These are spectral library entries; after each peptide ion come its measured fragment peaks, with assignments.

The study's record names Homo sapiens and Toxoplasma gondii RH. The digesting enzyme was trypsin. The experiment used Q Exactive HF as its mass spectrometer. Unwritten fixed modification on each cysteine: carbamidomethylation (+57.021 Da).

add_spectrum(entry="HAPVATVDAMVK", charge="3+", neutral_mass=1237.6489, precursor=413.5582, mz=[110.072, 120.081, 129.103, 130.087, 136.076, 147.113, 173.129, 175.119, 201.124, 209.104, 212.104, 244.166, 246.181, 286.140, 288.204, 293.171, 299.688, 315.690, 317.194, 318.112, 325.188, 341.220, 351.209, 359.241, 374.662, 377.227, 387.199, 405.225, 417.181, 421.211, 428.225, 430.279, 446.236, 448.262, 470.275, 476.262, 488.283, 490.268, 501.316, 523.293, 526.336, 540.315, 546.282, 548.285, 559.302, 563.286, 568.311, 577.313, 585.337, 598.367, 611.262, 615.385, 618.384, 649.335, 662.356, 677.325, 731.472, 748.326, 763.401, 773.387, 790.415, 812.452, 844.436, 909.516], intensity=[70, 70, 116, 42, 40, 73, 55, 137, 89, 186, 58, 48, 79, 50, 145, 71, 64, 131, 104, 140, 54, 111, 49, 160, 80, 93, 153, 328, 54, 47, 54, 146, 200, 225, 46, 255, 270, 87, 238, 44, 52, 133, 58, 261, 282, 494, 76, 56, 999, 360, 83, 66, 165, 183, 287, 370, 169, 51, 154, 65, 44, 55, 58, 570], ion=["immonium H", "", "y1-18", "y1-17", "", "y1", "", "", "", "b2", "", "", "y2", "VDA internal", "", "", "", "", "", "DAM internal", "", "", "", "", "", "y3", "b8-18(2+)", "b4", "VDAM internal", "", "", "", "", "y4", "", "b5", "", "", "", "", "", "", "", "", "b6-18", "y5", "", "b6", "", "", "", "", "", "", "y6", "", "", "", "y7", "b8-18", "", "", "b9-18", ""])
Chance of being right: 99%

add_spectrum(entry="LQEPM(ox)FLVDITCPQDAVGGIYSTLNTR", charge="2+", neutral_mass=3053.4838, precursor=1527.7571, mz=[245.095, 356.127, 371.193, 390.208, 392.164, 409.194, 475.198, 477.256, 503.232, 505.249, 540.318, 604.331, 616.287, 632.233, 634.295, 655.349, 691.375, 701.333, 715.345, 719.346, 721.340, 762.352, 832.430, 847.423, 854.437, 875.440, 935.489, 967.500, 974.502, 1024.526, 1081.568, 1094.541, 1146.296, 1180.628, 1207.671, 1251.675, 1273.868, 1294.629, 1366.694, 1398.433, 1436.875, 1574.792, 1591.806, 1751.831, 1852.877], intensity=[23, 16, 11, 20, 57, 10, 20, 18, 100, 68, 21, 80, 72, 15, 19, 29, 93, 20, 37, 130, 18, 37, 25, 57, 152, 37, 23, 24, 42, 50, 532, 27, 51, 124, 37, 364, 45, 68, 56, 71, 45, 60, 999, 238, 432], ion=["PM(ox) internal", "", "b3", "y3", "PM(ox)F internal", "", "", "", "", "PM(ox)FL internal", "", "y5", "", "", "", "", "y6", "", "", "PM(ox)FLVD internal", "", "b6", "", "", "y7", "b7", "", "", "b8", "y9", "y10", "", "", "y11", "", "y12", "", "", "y13", "", "", "y15-17", "y15", "y16", "y17"])
Chance of being right: 99%

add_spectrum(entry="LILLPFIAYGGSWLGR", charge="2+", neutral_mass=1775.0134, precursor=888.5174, mz=[199.181, 227.176, 340.260, 358.212, 675.360, 701.350, 732.379, 877.414, 895.446, 917.424, 960.459, 966.480, 988.456, 1047.474, 1079.567, 1101.548, 1226.632, 1305.678, 1323.687, 1436.763, 1549.858], intensity=[18, 46, 38, 12, 11, 21, 42, 14, 87, 36, 23, 158, 43, 43, 65, 33, 67, 32, 999, 78, 51], ion=["a2", "b2", "b3", "LPF internal", "y6", "", "y7", "", "y8", "", "", "y9", "", "", "y10", "", "y11", "y12-18", "y12", "y13", "y14"])
Chance of being right: 99%

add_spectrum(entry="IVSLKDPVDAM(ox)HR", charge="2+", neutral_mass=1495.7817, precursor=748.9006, mz=[129.103, 175.120, 185.165, 204.087, 213.160, 261.160, 274.093, 282.182, 292.103, 300.193, 395.266, 421.205, 444.247, 459.268, 466.254, 467.761, 499.263, 506.277, 509.277, 518.283, 530.251, 542.764, 549.273, 581.281, 610.829, 617.826, 638.391, 642.823, 645.273, 656.402, 660.355, 677.367, 680.346, 692.354, 695.387, 697.346, 704.343, 708.422, 716.902, 731.341, 739.374, 740.345, 760.380, 765.441, 777.401, 797.393, 812.379, 823.394, 826.375, 841.400, 852.469, 875.407, 892.429, 916.492, 934.515, 938.414, 956.427, 981.483, 1020.525, 1035.565, 1084.520, 1220.644, 1284.634, 1295.715], intensity=[56, 33, 42, 22, 48, 25, 110, 76, 20, 91, 31, 23, 105, 44, 94, 47, 38, 27, 21, 28, 129, 70, 18, 27, 39, 40, 44, 72, 41, 134, 30, 33, 27, 40, 172, 44, 19, 27, 143, 44, 50, 237, 53, 97, 999, 32, 27, 72, 30, 960, 50, 53, 554, 48, 310, 48, 561, 36, 318, 114, 254, 280, 168, 733], ion=["", "y1", "a2", "", "b2", "", "", "b3-18", "", "b3", "b4-18", "y7(2+)", "SLKD internal", "", "y4-64", "", "", "", "", "", "y4", "y9(2+)", "", "y5-64", "y11-64(2+)", "", "b6-18", "y11(2+)", "y5", "b6", "y12-64(2+)", "", "y6-64", "y12(2+)", "", "", "", "", "parent-64(2+)", "", "", "", "", "", "y7-64", "", "", "y7-18", "", "y7", "", "", "y8-64", "", "", "y8-18", "y8", "", "y9-64", "", "y9", "y11-64", "y11", ""])
Chance of being right: 99%